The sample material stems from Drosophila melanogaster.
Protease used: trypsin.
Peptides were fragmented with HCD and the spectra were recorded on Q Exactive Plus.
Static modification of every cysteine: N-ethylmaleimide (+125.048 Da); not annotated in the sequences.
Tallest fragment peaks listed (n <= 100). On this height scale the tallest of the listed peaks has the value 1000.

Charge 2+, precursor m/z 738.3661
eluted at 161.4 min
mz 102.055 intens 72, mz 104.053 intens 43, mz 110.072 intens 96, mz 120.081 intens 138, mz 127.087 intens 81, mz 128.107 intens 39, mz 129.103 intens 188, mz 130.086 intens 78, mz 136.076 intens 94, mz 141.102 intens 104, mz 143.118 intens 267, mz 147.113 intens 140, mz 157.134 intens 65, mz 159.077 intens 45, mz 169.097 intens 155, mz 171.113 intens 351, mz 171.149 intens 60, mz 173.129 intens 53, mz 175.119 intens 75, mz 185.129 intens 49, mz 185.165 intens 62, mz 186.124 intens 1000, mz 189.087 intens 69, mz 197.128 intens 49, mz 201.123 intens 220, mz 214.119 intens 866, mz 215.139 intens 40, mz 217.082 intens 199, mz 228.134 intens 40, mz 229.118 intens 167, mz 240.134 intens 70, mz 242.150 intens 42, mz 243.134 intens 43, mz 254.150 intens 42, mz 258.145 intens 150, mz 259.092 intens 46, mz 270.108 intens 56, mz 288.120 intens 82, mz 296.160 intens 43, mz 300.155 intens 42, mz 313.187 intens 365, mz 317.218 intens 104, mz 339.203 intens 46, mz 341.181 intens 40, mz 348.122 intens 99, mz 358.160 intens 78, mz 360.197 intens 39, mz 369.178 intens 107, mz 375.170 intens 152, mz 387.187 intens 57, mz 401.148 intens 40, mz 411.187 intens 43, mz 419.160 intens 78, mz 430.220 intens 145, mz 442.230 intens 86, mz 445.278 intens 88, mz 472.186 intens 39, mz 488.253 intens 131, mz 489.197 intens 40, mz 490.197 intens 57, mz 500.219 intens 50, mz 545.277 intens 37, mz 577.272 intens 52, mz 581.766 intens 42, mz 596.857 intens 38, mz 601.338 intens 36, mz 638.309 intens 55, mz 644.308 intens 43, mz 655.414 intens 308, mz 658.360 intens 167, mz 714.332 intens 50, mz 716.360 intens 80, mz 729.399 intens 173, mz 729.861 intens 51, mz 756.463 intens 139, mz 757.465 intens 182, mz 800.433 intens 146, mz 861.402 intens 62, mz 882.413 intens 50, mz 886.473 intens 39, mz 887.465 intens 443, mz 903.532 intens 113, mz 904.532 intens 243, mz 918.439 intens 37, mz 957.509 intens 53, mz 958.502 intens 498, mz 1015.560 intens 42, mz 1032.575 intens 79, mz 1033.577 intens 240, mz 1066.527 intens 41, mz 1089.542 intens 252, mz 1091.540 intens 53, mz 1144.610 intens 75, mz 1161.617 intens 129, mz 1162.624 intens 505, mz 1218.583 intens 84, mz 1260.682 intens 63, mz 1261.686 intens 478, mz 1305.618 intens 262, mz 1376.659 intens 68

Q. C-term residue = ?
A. That is lysine (K).

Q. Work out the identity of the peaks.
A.
| m/z | ion |
|---|---|
| 147.113 | y1 |
| 375.170 | y2 |
| 488.253 | y3 |
| 601.338 | y4 |
| 658.360 | y5 |
| 729.399 | y6 |
| 800.433 | y7 |
| 887.465 | y8 |
| 958.502 | y9 |
| 1089.542 | y10 |
| 545.277 | y10 2+ |
| 1218.583 | y11 |
| 1305.618 | y12 |
| 1376.659 | y13 |
| 171.113 | b2 |
| 258.145 | b3 |
| 387.187 | b4 |
| 129.103 | y1-H2O |
| 130.086 | y1-NH3 |
| 644.308 | y12-H2O 2+ |
| 240.134 | b3-H2O |
| 369.178 | b4-H2O |
| 500.219 | b5-H2O |
| 143.118 | a2 |
| 242.150 | int AGL |
| 270.108 | int ASE-H2O |
| 288.120 | int ASE |
| 313.187 | int AAGL |
| 348.122 | int SEM |
| 419.160 | int ASEM |
| 102.055 | imm E |
| 104.053 | imm M |

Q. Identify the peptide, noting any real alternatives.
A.
* VASEMASAAGLLCK - almost certain, 99%

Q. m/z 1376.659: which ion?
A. The annotation at m/z 1376.659 is y13, which stands for the last 13 residues (ASEMASAAGLLCK), charge 1+.

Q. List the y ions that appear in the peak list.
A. y1, y2, y3, y4, y5, y6, y7, y8, y9, y10, y11, y12 and y13.

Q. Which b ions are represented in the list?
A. b2, b3 and b4.